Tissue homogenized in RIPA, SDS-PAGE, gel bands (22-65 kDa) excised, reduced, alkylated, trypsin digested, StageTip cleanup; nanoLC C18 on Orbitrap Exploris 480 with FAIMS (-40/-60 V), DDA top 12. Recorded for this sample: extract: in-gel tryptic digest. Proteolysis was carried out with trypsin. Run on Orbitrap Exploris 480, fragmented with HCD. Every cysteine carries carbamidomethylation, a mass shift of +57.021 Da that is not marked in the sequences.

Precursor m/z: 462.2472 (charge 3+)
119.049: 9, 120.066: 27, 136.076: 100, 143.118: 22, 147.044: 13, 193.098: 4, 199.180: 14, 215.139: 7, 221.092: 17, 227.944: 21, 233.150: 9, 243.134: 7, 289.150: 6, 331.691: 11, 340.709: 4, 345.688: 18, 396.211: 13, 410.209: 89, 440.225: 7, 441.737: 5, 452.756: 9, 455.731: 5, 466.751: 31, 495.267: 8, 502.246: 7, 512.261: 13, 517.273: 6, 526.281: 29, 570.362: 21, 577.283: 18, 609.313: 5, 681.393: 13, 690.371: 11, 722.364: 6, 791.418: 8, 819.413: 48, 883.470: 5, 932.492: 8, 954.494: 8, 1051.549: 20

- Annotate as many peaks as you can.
  120.066 y1 +T, 233.150 y2 +L, 883.470 y7, 954.494 y8 +A, 1051.549 y9 +P, 526.281 y9^2+, 221.092 b2 +YG, 455.731 b8^2+, 215.139 y2-18, 517.273 y9-18^2+, 193.098 a2, 440.225 int PADR, 577.283 int PADRH, 690.371 int PADRHL, 136.076 imm(Y)

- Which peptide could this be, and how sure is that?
  YGIPADRHLELT
Conf.: 0.99

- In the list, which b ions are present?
  b2 and b8.